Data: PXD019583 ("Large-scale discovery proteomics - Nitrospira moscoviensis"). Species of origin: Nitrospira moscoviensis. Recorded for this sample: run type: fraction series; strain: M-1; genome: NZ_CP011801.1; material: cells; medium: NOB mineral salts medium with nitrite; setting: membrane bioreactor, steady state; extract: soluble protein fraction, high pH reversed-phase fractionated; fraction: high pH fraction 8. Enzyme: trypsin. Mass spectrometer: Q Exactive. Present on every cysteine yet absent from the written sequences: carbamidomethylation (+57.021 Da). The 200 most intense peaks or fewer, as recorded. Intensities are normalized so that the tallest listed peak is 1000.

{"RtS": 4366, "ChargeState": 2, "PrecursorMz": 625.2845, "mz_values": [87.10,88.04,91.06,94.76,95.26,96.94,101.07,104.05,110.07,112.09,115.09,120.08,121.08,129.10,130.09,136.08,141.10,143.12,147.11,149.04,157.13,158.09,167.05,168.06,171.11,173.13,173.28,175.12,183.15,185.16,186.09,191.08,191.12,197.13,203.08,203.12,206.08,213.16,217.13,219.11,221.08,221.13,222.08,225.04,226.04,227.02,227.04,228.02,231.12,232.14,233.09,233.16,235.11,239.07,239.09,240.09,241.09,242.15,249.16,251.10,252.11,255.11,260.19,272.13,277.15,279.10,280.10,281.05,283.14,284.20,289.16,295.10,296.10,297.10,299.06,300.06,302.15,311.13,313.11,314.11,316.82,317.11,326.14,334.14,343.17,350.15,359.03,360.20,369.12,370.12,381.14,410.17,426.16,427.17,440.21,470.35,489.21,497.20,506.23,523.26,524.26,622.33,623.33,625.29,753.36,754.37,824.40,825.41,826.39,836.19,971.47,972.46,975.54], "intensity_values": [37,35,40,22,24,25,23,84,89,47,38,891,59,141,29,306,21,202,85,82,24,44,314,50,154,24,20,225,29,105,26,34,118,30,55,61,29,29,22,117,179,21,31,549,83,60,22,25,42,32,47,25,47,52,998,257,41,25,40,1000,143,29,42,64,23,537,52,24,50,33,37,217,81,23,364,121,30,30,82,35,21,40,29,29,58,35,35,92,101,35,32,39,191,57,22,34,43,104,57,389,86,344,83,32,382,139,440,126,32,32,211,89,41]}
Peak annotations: 251.10 -> a2; 120.08 -> immonium F; 279.10 -> b2; 824.40 -> y7; 523.26 -> y4; 753.36 -> y6; 622.33 -> y5; 136.08 -> immonium Y; 175.12 -> y1; 971.47 -> y8; 426.16 -> b3; 252.11 -> a2 iso1; 754.37 -> y6 iso1; 825.41 -> y7 iso1; 191.12 -> internal-FA-CO; 219.11 -> internal-FA; 497.20 -> b4; 360.20 -> y3; 524.26 -> y4 iso1; 104.05 -> immonium M; 623.33 -> y5 iso1; 272.13 -> y2-NH3; 203.12 -> internal-MV-CO; 121.08 -> immonium F iso1; 343.17 -> y3-NH3; 506.23 -> y4-NH3; 427.17 -> b3 iso1; 203.08 -> internal-AM; 280.10 -> b2 iso1; 112.09 -> immonium R-NH3; 235.11 -> internal-YA; 158.09 -> y1-NH3; 231.12 -> internal-MV; 289.16 -> y2; 350.15 -> internal-FAM; 88.04 -> a1; 302.15 -> internal-AMV; 186.09 -> internal-AN
Ranked matches:
1. DYFAMVYANR [near certain]
Modifications: none
Formula: C57H80N14O16S
Matched intensity: 53%
Bond coverage: 8 of 9
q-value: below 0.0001
Observed mass: 1248.554 Da
Residues the ladder does not order: D1-Y2